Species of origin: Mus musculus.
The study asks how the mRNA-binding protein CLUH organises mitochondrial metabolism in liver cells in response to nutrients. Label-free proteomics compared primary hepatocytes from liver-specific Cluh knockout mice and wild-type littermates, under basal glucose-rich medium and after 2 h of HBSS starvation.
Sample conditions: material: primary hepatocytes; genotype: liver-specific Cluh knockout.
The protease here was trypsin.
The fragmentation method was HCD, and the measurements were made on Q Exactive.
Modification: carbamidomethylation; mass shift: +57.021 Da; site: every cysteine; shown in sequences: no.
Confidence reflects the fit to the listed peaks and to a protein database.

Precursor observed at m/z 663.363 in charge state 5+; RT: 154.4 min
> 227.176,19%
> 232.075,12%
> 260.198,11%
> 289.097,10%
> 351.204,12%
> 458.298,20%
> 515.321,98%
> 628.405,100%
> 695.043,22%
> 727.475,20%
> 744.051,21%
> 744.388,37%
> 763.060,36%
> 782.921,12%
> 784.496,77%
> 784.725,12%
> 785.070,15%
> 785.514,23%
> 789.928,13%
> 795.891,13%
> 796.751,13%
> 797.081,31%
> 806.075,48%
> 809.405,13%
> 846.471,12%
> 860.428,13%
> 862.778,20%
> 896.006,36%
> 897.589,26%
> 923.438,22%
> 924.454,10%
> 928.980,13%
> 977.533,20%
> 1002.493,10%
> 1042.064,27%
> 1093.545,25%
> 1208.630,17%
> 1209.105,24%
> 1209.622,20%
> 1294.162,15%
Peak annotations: y2 +IK 260.198; y4 +PT 458.298; y5 +G 515.321; y6 +L 628.405; y7 +V 727.475; y8 +G 784.496; y9 +L 897.589; b2 +IL 227.176; b13++ 789.928; b14++ +I 846.471; b15++ +V 896.006; b16++ +Y 977.533; b17++ +E 1042.064; b17+++ 695.043; b18+++ +M(+15.99) 744.051; b19+++ +G 763.060; b20+++ +E 806.075; b22+++ +LG 862.778; b18+++ isotope 744.388
Suggested sequence: ILLANRNEVFHRDIVYEM(+15.99)GELGVLGPTIK
Estimated confidence: 99%
Molecular formula: C149H242N40O43S
Calculated mass: 3311.7700 Da
Intensity explained: 67%
Protein's organism: Mus musculus
Order not shown by the fragments: L3-D13, P26-T27, I28-K29